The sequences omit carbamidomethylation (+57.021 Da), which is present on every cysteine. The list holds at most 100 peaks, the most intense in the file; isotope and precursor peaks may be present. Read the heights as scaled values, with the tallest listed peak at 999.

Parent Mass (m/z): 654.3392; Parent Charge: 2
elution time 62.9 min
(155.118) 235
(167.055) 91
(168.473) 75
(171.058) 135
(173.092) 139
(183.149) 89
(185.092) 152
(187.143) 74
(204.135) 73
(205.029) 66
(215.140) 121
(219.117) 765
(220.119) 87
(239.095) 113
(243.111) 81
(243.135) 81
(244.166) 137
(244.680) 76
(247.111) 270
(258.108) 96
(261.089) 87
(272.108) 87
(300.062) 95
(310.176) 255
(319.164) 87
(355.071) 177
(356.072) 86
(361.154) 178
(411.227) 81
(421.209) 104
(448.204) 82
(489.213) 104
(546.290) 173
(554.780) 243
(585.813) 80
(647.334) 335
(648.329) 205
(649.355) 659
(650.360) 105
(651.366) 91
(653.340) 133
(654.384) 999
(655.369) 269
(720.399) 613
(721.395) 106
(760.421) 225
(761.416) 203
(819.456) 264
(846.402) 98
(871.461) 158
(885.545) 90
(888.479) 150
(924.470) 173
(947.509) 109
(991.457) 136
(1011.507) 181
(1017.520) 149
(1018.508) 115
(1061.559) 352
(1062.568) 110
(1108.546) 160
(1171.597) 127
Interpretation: M(ox)VNQVAPIEYK (confidence 99%)
Molecular formula: C58H94N14O18S
Precursor mass error: +3.6 ppm
Bond coverage: 6 of 10
Source protein: OsmC family peroxiredoxin (aq_1515, O67481)
Position in protein: 124-134
Organism: Aquifex aeolicus
Measured neutral mass: 1306.664 Da
Fragment ions: 215.14: internal IE-CO; 219.12: a2; 220.12: a2 iso1; 243.11: internal NQ; 243.14: internal IE; 247.11: b2; 310.18: y2; 361.15: b3; 421.21: y3-H2O; 489.21: b4; 649.36: y5; 650.36: y5 iso1; 651.37: y5 iso2; 720.40: y6; 819.46: y7; 1061.56: y9; 1062.57: y9 iso1

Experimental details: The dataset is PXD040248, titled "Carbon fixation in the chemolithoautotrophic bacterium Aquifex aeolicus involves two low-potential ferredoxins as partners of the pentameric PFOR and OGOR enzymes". The sample derives from Aquifex aeolicus. Conditions of this sample: strain: VF5; material: cells; medium: SME mineral medium with thiosulfate under H2/CO2; time: late exponential phase; extract: total protein extract (5% SDS), S-Trap digestion. The proteins were cleaved with trypsin. Mass spectrometer: Q Exactive. Fragmentation method: HCD.